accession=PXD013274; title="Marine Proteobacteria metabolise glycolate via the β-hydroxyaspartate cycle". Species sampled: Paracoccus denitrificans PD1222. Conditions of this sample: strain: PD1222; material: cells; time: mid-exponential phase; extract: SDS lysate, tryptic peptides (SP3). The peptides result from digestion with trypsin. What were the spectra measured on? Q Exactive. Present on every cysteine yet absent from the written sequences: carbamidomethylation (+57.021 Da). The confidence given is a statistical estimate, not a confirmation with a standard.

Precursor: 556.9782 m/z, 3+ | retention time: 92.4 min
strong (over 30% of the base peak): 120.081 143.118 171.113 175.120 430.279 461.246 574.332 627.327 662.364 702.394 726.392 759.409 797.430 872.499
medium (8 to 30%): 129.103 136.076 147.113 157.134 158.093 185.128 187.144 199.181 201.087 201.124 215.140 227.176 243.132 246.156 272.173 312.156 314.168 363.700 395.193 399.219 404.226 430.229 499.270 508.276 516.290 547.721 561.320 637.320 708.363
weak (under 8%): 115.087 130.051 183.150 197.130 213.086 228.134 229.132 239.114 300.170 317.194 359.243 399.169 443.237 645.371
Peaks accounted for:
* 175.120 = y1
* 246.156 = y2
* 317.194 = y3
* 404.226 = y4
* 461.246 = y5
* 574.332 = y6
* 645.371 = y7
* 702.394 = y8
* 759.409 = y9
* 872.499 = y10
* 239.114 = b2
* 499.270 = b4
* 627.327 = b5
* 314.168 = b5 2+
* 726.392 = b6
* 363.700 = b6 2+
* 797.430 = b7
* 399.219 = b7 2+
* 158.093 = y1-NH3
* 229.132 = y2-NH3
* 300.170 = y3-NH3
* 443.237 = y5-H2O
* 157.134 = internal AL-CO
* 185.128 = internal AL
* 228.134 = internal QV
* 120.081 = imm. F
Peptide: HTFLQVALGGALGSAAR [near certain, 99%]
Modifications: none
Mass error: +1.2 ppm
Explained intensity: 58%
Backbone bonds with an ion: 14 of 16
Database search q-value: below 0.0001
Species: Paracoccus denitrificans
Residues whose order the peaks leave open: H1-T2, F3-L4
Probable second peptide in the scan: VAPPEALEAETMALAR (3+), giving b2 171.113, y3 359.243, y4 430.279, y5 561.320, y6 662.364